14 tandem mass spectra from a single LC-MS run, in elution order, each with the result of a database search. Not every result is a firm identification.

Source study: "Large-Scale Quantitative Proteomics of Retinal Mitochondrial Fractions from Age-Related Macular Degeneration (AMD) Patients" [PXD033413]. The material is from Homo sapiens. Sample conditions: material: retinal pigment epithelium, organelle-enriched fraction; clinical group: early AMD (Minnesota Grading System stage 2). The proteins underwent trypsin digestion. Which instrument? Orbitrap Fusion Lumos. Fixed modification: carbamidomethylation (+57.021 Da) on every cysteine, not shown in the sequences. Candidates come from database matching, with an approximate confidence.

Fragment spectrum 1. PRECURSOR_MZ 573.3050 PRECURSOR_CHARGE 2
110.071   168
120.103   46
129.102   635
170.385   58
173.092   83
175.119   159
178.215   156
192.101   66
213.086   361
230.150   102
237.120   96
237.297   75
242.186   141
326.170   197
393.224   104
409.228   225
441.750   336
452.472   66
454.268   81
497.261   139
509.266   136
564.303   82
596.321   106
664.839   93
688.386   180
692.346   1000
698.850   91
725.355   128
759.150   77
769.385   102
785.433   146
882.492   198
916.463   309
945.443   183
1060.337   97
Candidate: PDLKPADHPR, 98%
Bond coverage: 5 of 9
Peak labels:
110.071   168 (imm H)
120.103   46 (unknown)
129.102   635 (unknown)
170.385   58 (unknown)
173.092   83 (unknown)
175.119   159 (y1)
178.215   156 (unknown)
192.101   66 (unknown)
213.086   361 (b2)
230.150   102 (unknown)
237.120   96 (unknown)
237.297   75 (unknown)
242.186   141 (unknown)
326.170   197 (b3)
393.224   104 (unknown)
409.228   225 (y3)
441.750   336 (unknown)
452.472   66 (unknown)
454.268   81 (b4)
497.261   139 (unknown)
509.266   136 (unknown)
564.303   82 (p-H2O++)
596.321   106 (unknown)
664.839   93 (unknown)
688.386   180 (unknown)
692.346   1000 (y6)
698.850   91 (unknown)
725.355   128 (unknown)
759.150   77 (unknown)
769.385   102 (unknown)
785.433   146 (unknown)
882.492   198 (unknown)
916.463   309 (unknown)
945.443   183 (unknown)
1060.337   97 (unknown)

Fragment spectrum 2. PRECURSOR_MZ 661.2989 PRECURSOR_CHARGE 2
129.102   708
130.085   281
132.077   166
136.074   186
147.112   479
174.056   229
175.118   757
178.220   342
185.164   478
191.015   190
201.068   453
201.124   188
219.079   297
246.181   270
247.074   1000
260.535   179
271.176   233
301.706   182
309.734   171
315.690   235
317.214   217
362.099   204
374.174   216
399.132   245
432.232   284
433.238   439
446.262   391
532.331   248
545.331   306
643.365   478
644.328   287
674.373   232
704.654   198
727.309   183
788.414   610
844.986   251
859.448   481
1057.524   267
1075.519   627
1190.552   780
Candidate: MDS(+27.99)TANEVEAVK, 85%
Bond coverage: 11 of 11
Peak labels:
129.102   708 (y1-H2O)
130.085   281 (y1-NH3)
132.077   166 (unknown)
136.074   186 (unknown)
147.112   479 (y1)
174.056   229 (unknown)
175.118   757 (unknown)
178.220   342 (unknown)
185.164   478 (unknown)
191.015   190 (unknown)
201.068   453 (unknown)
201.124   188 (unknown)
219.079   297 (a2)
246.181   270 (y2)
247.074   1000 (b2)
260.535   179 (unknown)
271.176   233 (unknown)
301.706   182 (unknown)
309.734   171 (unknown)
315.690   235 (unknown)
317.214   217 (y3)
362.099   204 (b3)
374.174   216 (unknown)
399.132   245 (unknown)
432.232   284 (unknown)
433.238   439 (unknown)
446.262   391 (y4)
532.331   248 (unknown)
545.331   306 (y5)
643.365   478 (unknown)
644.328   287 (unknown)
674.373   232 (y6)
704.654   198 (unknown)
727.309   183 (unknown)
788.414   610 (y7)
844.986   251 (unknown)
859.448   481 (y8)
1057.524   267 (y10-H2O)
1075.519   627 (y10)
1190.552   780 (y11)

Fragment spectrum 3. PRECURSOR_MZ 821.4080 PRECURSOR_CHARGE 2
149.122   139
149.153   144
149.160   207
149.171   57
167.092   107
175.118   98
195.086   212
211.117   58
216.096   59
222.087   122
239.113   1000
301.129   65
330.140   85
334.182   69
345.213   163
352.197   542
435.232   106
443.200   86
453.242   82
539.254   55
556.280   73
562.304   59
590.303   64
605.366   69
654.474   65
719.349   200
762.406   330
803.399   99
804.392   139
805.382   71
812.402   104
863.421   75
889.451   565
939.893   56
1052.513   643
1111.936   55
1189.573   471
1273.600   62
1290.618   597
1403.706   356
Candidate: THLTHYGIYLGD(-18.01)NR, 85%
Bond coverage: 9 of 13
Peak labels:
149.122   139 (unknown)
149.153   144 (unknown)
149.160   207 (unknown)
149.171   57 (unknown)
167.092   107 (unknown)
175.118   98 (y1)
195.086   212 (unknown)
211.117   58 (a2)
216.096   59 (unknown)
222.087   122 (unknown)
239.113   1000 (b2)
301.129   65 (internal-HY)
330.140   85 (unknown)
334.182   69 (unknown)
345.213   163 (unknown)
352.197   542 (b3)
435.232   106 (b4-H2O)
443.200   86 (y4)
453.242   82 (b4)
539.254   55 (y5-NH3)
556.280   73 (y5)
562.304   59 (unknown)
590.303   64 (b5)
605.366   69 (unknown)
654.474   65 (unknown)
719.349   200 (y6)
762.406   330 (unknown)
803.399   99 (unknown)
804.392   139 (unknown)
805.382   71 (unknown)
812.402   104 (p-H2O++)
863.421   75 (unknown)
889.451   565 (y8)
939.893   56 (unknown)
1052.513   643 (y9)
1111.936   55 (unknown)
1189.573   471 (y10)
1273.600   62 (y11-NH3)
1290.618   597 (y11)
1403.706   356 (y12)

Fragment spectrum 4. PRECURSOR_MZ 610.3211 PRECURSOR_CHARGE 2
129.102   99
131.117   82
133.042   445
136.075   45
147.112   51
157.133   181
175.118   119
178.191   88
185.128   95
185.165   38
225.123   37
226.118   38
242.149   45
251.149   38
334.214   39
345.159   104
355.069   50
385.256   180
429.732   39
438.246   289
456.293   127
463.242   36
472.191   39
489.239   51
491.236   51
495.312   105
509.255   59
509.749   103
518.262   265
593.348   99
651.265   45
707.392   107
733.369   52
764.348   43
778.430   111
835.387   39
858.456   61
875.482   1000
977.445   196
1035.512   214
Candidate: ALCPANHAPLR, 99%
Bond coverage: 8 of 10
Peak labels:
129.102   99 (unknown)
131.117   82 (unknown)
133.042   445 (imm C(cam))
136.075   45 (unknown)
147.112   51 (unknown)
157.133   181 (a2)
175.118   119 (y1)
178.191   88 (unknown)
185.128   95 (b2)
185.165   38 (unknown)
225.123   37 (unknown)
226.118   38 (unknown)
242.149   45 (unknown)
251.149   38 (unknown)
334.214   39 (unknown)
345.159   104 (b3)
355.069   50 (unknown)
385.256   180 (y3)
429.732   39 (y8-NH3++)
438.246   289 (y8++)
456.293   127 (y4)
463.242   36 (unknown)
472.191   39 (unknown)
489.239   51 (unknown)
491.236   51 (internal-PANHA)
495.312   105 (unknown)
509.255   59 (unknown)
509.749   103 (y9-NH3++)
518.262   265 (y9++)
593.348   99 (y5)
651.265   45 (unknown)
707.392   107 (y6)
733.369   52 (unknown)
764.348   43 (b7)
778.430   111 (y7)
835.387   39 (b8)
858.456   61 (y8-NH3)
875.482   1000 (y8)
977.445   196 (unknown)
1035.512   214 (y9)

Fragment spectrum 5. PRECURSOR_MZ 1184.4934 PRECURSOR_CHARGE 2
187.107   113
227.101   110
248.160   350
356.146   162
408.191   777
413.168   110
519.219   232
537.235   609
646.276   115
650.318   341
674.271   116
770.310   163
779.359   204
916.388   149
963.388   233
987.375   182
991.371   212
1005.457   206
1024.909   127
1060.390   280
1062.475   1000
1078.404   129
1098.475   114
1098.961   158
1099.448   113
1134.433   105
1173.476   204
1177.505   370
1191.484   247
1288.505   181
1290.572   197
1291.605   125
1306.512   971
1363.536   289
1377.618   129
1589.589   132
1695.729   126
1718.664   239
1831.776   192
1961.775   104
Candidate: ATFGCHD(-18.01)GYSLDGPEEIECTK, 85%
Bond coverage: 12 of 20
Peak labels:
187.107   113 (unknown)
227.101   110 (internal-PE)
248.160   350 (y2)
356.146   162 (internal-PEE)
408.191   777 (y3)
413.168   110 (internal-GPEE)
519.219   232 (y4-H2O)
537.235   609 (y4)
646.276   115 (a6)
650.318   341 (y5)
674.271   116 (b6)
770.310   163 (unknown)
779.359   204 (y6)
916.388   149 (b17++)
963.388   233 (unknown)
987.375   182 (unknown)
991.371   212 (b9)
1005.457   206 (y8)
1024.909   127 (y18++)
1060.390   280 (b10-H2O)
1062.475   1000 (y9)
1078.404   129 (b10)
1098.475   114 (unknown)
1098.961   158 (unknown)
1099.448   113 (unknown)
1134.433   105 (unknown)
1173.476   204 (b11-H2O)
1177.505   370 (y10)
1191.484   247 (b11)
1288.505   181 (b12-H2O)
1290.572   197 (y11)
1291.605   125 (unknown)
1306.512   971 (b12)
1363.536   289 (b13)
1377.618   129 (y12)
1589.589   132 (unknown)
1695.729   126 (unknown)
1718.664   239 (b16)
1831.776   192 (b17)
1961.775   104 (unknown)

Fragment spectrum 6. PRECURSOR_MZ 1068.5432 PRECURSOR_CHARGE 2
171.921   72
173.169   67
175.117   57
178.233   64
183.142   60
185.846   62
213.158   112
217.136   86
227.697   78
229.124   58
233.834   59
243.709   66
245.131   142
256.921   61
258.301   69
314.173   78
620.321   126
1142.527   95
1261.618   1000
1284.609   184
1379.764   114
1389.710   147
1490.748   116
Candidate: MLLEASTKPEMSTVINNTR selected as M+1, 90%
Bond coverage: 5 of 18
Peak labels:
171.921   72 (unknown)
173.169   67 (unknown)
175.117   57 (y1)
178.233   64 (unknown)
183.142   60 (unknown)
185.846   62 (unknown)
213.158   112 (internal-VI)
217.136   86 (a2)
227.697   78 (unknown)
229.124   58 (unknown)
233.834   59 (unknown)
243.709   66 (unknown)
245.131   142 (b2)
256.921   61 (unknown)
258.301   69 (unknown)
314.173   78 (unknown)
620.321   126 (unknown)
1142.527   95 (unknown)
1261.618   1000 (y11)
1284.609   184 (unknown)
1379.764   114 (unknown)
1389.710   147 (y12)
1490.748   116 (y13)

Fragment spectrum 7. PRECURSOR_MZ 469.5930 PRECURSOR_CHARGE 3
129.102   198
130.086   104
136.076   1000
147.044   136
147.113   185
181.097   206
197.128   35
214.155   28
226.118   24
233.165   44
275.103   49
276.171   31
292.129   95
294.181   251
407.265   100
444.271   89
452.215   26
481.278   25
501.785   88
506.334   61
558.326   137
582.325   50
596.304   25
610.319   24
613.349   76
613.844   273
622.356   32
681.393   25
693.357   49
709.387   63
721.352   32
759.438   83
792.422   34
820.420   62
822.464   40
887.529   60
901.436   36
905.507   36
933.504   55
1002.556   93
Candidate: YQLDKD(-18.01)GVVLFK, 85%
Bond coverage: 9 of 11
Peak labels:
129.102   198 (y1-H2O)
130.086   104 (y1-NH3)
136.076   1000 (imm Y)
147.044   136 (unknown)
147.113   185 (y1)
181.097   206 (unknown)
197.128   35 (unknown)
214.155   28 (unknown)
226.118   24 (internal-KD(-18.01))
233.165   44 (unknown)
275.103   49 (b2-NH3)
276.171   31 (y2-H2O)
292.129   95 (b2)
294.181   251 (y2)
407.265   100 (y3)
444.271   89 (y8++)
452.215   26 (unknown)
481.278   25 (unknown)
501.785   88 (y9++)
506.334   61 (y4)
558.326   137 (y10++)
582.325   50 (unknown)
596.304   25 (unknown)
610.319   24 (unknown)
613.349   76 (y11-H2O++)
613.844   273 (y11-NH3++)
622.356   32 (y11++)
681.393   25 (unknown)
693.357   49 (unknown)
709.387   63 (unknown)
721.352   32 (unknown)
759.438   83 (y7)
792.422   34 (unknown)
820.420   62 (unknown)
822.464   40 (unknown)
887.529   60 (y8)
901.436   36 (b8)
905.507   36 (unknown)
933.504   55 (unknown)
1002.556   93 (y9)

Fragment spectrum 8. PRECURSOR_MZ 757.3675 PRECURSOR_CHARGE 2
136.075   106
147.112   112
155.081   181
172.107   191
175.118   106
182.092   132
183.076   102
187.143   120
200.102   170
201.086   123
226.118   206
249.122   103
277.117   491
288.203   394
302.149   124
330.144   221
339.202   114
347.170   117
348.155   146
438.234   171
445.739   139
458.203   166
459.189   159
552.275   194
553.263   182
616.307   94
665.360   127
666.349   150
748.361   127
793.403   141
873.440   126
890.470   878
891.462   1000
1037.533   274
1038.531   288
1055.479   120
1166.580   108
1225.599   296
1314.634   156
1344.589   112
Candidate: Q(+0.98)AFEFPQINYQK, 55%; else QAFEFPQ(+0.98)INYQK, 5%; else QAFEFPQIN(+0.98)YQK, 5%
Positional isomers that this scan does not fully resolve.
Peak labels (best match):
136.075   106 (imm Y)
147.112   112 (y1)
155.081   181 (unknown)
172.107   191 (unknown)
175.118   106 (unknown)
182.092   132 (unknown)
183.076   102 (b2-H2O)
187.143   120 (unknown)
200.102   170 (unknown)
201.086   123 (b2)
226.118   206 (unknown)
249.122   103 (unknown)
277.117   491 (unknown)
288.203   394 (unknown)
302.149   124 (unknown)
330.144   221 (b3-H2O)
339.202   114 (internal-PQI)
347.170   117 (unknown)
348.155   146 (b3)
438.234   171 (y3)
445.739   139 (y7++)
458.203   166 (unknown)
459.189   159 (b4-H2O)
552.275   194 (y4)
553.263   182 (unknown)
616.307   94 (internal-PQINY)
665.360   127 (y5)
666.349   150 (unknown)
748.361   127 (p-H2O++)
793.403   141 (unknown)
873.440   126 (y7-NH3)
890.470   878 (y7)
891.462   1000 (unknown)
1037.533   274 (y8)
1038.531   288 (y8 iso1)
1055.479   120 (unknown)
1166.580   108 (y9)
1225.599   296 (unknown)
1314.634   156 (unknown)
1344.589   112 (unknown)

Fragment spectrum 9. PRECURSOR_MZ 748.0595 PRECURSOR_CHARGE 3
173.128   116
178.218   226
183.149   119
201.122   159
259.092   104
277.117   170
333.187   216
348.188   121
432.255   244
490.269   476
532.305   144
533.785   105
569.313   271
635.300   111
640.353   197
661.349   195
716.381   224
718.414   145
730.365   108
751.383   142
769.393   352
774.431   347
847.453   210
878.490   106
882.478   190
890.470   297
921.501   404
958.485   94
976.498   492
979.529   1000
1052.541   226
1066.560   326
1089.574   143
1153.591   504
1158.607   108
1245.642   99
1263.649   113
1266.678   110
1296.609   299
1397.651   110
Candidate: KLFETVEELSSPLT(+27.99)AHVTGR, 90%
Bond coverage: 12 of 19
Peak labels:
173.128   116 (internal-TV-CO)
178.218   226 (unknown)
183.149   119 (unknown)
201.122   159 (internal-TV)
259.092   104 (internal-EE)
277.117   170 (internal-FE)
333.187   216 (y3)
348.188   121 (unknown)
432.255   244 (y4)
490.269   476 (y9++)
532.305   144 (unknown)
533.785   105 (y10++)
569.313   271 (y5)
635.300   111 (unknown)
640.353   197 (y6)
661.349   195 (unknown)
716.381   224 (unknown)
718.414   145 (b6)
730.365   108 (unknown)
751.383   142 (y7-H2O)
769.393   352 (y7)
774.431   347 (unknown)
847.453   210 (b7)
878.490   106 (unknown)
882.478   190 (y8)
890.470   297 (unknown)
921.501   404 (unknown)
958.485   94 (b8-H2O)
976.498   492 (b8)
979.529   1000 (y9)
1052.541   226 (unknown)
1066.560   326 (y10)
1089.574   143 (b9)
1153.591   504 (y11)
1158.607   108 (b10-H2O)
1245.642   99 (b11-H2O)
1263.649   113 (b11)
1266.678   110 (y12)
1296.609   299 (unknown)
1397.651   110 (unknown)

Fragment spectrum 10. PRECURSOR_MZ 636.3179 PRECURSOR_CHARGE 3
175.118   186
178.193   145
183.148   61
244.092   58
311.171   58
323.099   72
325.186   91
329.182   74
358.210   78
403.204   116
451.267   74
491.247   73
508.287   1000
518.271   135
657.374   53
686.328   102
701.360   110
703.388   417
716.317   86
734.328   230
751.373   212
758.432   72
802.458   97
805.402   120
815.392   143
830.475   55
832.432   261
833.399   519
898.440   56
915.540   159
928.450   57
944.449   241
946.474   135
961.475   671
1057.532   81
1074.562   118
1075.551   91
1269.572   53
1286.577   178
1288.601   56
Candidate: FSFHTNVLED(-18.01)NIGYLR, 85%
Bond coverage: 8 of 15
Peak labels:
175.118   186 (y1)
178.193   145 (unknown)
183.148   61 (unknown)
244.092   58 (unknown)
311.171   58 (unknown)
323.099   72 (unknown)
325.186   91 (unknown)
329.182   74 (unknown)
358.210   78 (unknown)
403.204   116 (unknown)
451.267   74 (y3)
491.247   73 (unknown)
508.287   1000 (y4)
518.271   135 (unknown)
657.374   53 (unknown)
686.328   102 (unknown)
701.360   110 (unknown)
703.388   417 (unknown)
716.317   86 (b6-H2O)
734.328   230 (b6)
751.373   212 (unknown)
758.432   72 (unknown)
802.458   97 (unknown)
805.402   120 (a7)
815.392   143 (b7-H2O)
830.475   55 (unknown)
832.432   261 (y7)
833.399   519 (b7)
898.440   56 (unknown)
915.540   159 (unknown)
928.450   57 (unknown)
944.449   241 (y8-NH3)
946.474   135 (b8)
961.475   671 (y8)
1057.532   81 (y9-NH3)
1074.562   118 (y9)
1075.551   91 (unknown)
1269.572   53 (b11-NH3)
1286.577   178 (b11)
1288.601   56 (unknown)

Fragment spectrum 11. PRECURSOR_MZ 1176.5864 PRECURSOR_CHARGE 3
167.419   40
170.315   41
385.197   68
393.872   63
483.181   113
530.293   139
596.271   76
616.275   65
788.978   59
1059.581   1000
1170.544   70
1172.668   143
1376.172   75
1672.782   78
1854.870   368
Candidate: VGHEPKKWPISGVLPHSGQLVWYMDYDAFLG selected as M+1, 55%; else VGHEPKKWPISGVLPHSGQ(+0.98)LVWYMDYDAFLG, 5%
Either deamidation, or the instrument picked a heavier isotope.
Peak labels (best match):
167.419   40 (unknown)
170.315   41 (unknown)
385.197   68 (unknown)
393.872   63 (unknown)
483.181   113 (unknown)
530.293   139 (b9++)
596.271   76 (unknown)
616.275   65 (unknown)
788.978   59 (unknown)
1059.581   1000 (b9)
1170.544   70 (unknown)
1172.668   143 (b10)
1376.172   75 (y24++)
1672.782   78 (unknown)
1854.870   368 (unknown)

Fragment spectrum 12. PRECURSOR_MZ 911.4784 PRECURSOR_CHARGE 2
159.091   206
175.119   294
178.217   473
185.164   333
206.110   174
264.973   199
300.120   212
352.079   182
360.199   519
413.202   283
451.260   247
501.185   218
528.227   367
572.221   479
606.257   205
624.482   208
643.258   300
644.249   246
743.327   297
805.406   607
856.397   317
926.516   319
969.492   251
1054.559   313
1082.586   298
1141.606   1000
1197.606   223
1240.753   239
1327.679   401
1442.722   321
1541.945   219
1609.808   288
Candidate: VLPSDLDLLLHMN(+0.98)NAR, 98%
Bond coverage: 9 of 15
Peak labels:
159.091   206 (unknown)
175.119   294 (y1)
178.217   473 (unknown)
185.164   333 (a2)
206.110   174 (unknown)
264.973   199 (unknown)
300.120   212 (internal-PSD)
352.079   182 (unknown)
360.199   519 (y3)
413.202   283 (internal-LPSD)
451.260   247 (unknown)
501.185   218 (unknown)
528.227   367 (internal-PSDLD)
572.221   479 (unknown)
606.257   205 (y5)
624.482   208 (unknown)
643.258   300 (unknown)
644.249   246 (unknown)
743.327   297 (y6)
805.406   607 (y14++)
856.397   317 (y7)
926.516   319 (unknown)
969.492   251 (y8)
1054.559   313 (unknown)
1082.586   298 (y9)
1141.606   1000 (unknown)
1197.606   223 (y10)
1240.753   239 (unknown)
1327.679   401 (unknown)
1442.722   321 (unknown)
1541.945   219 (unknown)
1609.808   288 (y14)

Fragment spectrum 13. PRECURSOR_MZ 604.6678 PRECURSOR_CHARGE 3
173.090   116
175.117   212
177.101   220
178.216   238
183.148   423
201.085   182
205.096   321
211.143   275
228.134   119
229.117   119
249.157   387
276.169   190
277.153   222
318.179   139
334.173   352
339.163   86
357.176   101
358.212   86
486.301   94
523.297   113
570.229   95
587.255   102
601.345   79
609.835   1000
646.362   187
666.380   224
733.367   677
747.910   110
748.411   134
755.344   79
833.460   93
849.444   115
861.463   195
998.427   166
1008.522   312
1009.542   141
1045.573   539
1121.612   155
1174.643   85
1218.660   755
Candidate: FGLYLPLFKPS(+27.99)VSTSK, 35%; else FGLYLPLFKPSVS(+27.99)TSK, 20%; else FGLYLPLFKPSVSTS(+27.99)K, 20%; else FGLYLPLFKPSVST(+27.99)SK, 10%
Positional isomers that this scan does not fully resolve.
Peak labels (best match):
173.090   116 (unknown)
175.117   212 (unknown)
177.101   220 (a2)
178.216   238 (unknown)
183.148   423 (internal-LP-CO)
201.085   182 (unknown)
205.096   321 (b2)
211.143   275 (internal-LP)
228.134   119 (unknown)
229.117   119 (unknown)
249.157   387 (internal-LY-CO)
276.169   190 (internal-FK)
277.153   222 (internal-LY)
318.179   139 (b3)
334.173   352 (internal-GLY)
339.163   86 (unknown)
357.176   101 (unknown)
358.212   86 (internal-PLF)
486.301   94 (internal-PLFK)
523.297   113 (unknown)
570.229   95 (unknown)
587.255   102 (unknown)
601.345   79 (unknown)
609.835   1000 (y11++)
646.362   187 (b11++)
666.380   224 (y12++)
733.367   677 (y7)
747.910   110 (y13++)
748.411   134 (y13++ iso1)
755.344   79 (unknown)
833.460   93 (unknown)
849.444   115 (unknown)
861.463   195 (y8)
998.427   166 (unknown)
1008.522   312 (y9)
1009.542   141 (unknown)
1045.573   539 (unknown)
1121.612   155 (y10)
1174.643   85 (unknown)
1218.660   755 (y11)

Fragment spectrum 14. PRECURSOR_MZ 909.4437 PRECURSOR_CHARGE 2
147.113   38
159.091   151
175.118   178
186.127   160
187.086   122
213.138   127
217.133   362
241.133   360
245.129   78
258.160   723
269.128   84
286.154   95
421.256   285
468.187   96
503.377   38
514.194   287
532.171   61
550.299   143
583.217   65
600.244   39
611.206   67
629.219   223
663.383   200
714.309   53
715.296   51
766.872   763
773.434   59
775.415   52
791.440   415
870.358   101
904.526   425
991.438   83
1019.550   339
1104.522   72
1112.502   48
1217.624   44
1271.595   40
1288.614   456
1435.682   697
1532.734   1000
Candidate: WVPFD(-18.01)GDDIQLEFVR, 45%; else WVPFDGD(-18.01)DIQLEFVR, 45%
Positional isomers that this scan does not fully resolve.
Peak labels (best match):
147.113   38 (unknown)
159.091   151 (imm W)
175.118   178 (y1)
186.127   160 (unknown)
187.086   122 (unknown)
213.138   127 (unknown)
217.133   362 (internal-PF-CO)
241.133   360 (unknown)
245.129   78 (internal-PF)
258.160   723 (a2)
269.128   84 (unknown)
286.154   95 (b2)
421.256   285 (y3)
468.187   96 (unknown)
503.377   38 (unknown)
514.194   287 (internal-PFD(-18.01)GD)
532.171   61 (unknown)
550.299   143 (y4)
583.217   65 (unknown)
600.244   39 (unknown)
611.206   67 (unknown)
629.219   223 (internal-PFD(-18.01)GDD)
663.383   200 (y5)
714.309   53 (unknown)
715.296   51 (unknown)
766.872   763 (y13++)
773.434   59 (y6-H2O)
775.415   52 (unknown)
791.440   415 (y6)
870.358   101 (unknown)
904.526   425 (y7)
991.438   83 (unknown)
1019.550   339 (y8)
1104.522   72 (unknown)
1112.502   48 (unknown)
1217.624   44 (unknown)
1271.595   40 (y11-NH3)
1288.614   456 (y11)
1435.682   697 (y12)
1532.734   1000 (y13)